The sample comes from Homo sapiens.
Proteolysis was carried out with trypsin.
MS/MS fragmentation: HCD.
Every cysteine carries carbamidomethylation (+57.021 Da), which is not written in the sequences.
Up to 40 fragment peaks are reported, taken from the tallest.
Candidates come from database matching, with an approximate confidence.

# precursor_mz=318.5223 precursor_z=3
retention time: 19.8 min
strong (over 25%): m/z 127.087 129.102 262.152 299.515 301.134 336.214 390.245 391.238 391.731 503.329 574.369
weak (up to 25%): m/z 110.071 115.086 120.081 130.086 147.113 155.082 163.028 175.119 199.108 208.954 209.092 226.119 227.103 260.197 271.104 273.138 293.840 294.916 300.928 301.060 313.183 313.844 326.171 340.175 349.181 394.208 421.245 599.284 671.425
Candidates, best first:
#1 GPQPALKSR (99%)
PTMs: none | Calculated mass: 952.5454 Da | Precursor error: -0.4 ppm | Bonds covered: 8 of 8 | Species: Homo sapiens | Precursor neutral mass: 952.545 Da
Peak annotations: 127.087 -> a2; 155.082 -> b2; 175.119 -> y1; 226.119 -> internal PQ; 262.152 -> y2; 299.515 -> y8^3+; 336.214 -> y6^2+; 390.245 -> y3; 391.238 -> y7-H2O^2+; 391.731 -> y7-NH3^2+; 394.208 -> internal PQPA; 503.329 -> y4; 574.369 -> y5; 671.425 -> y6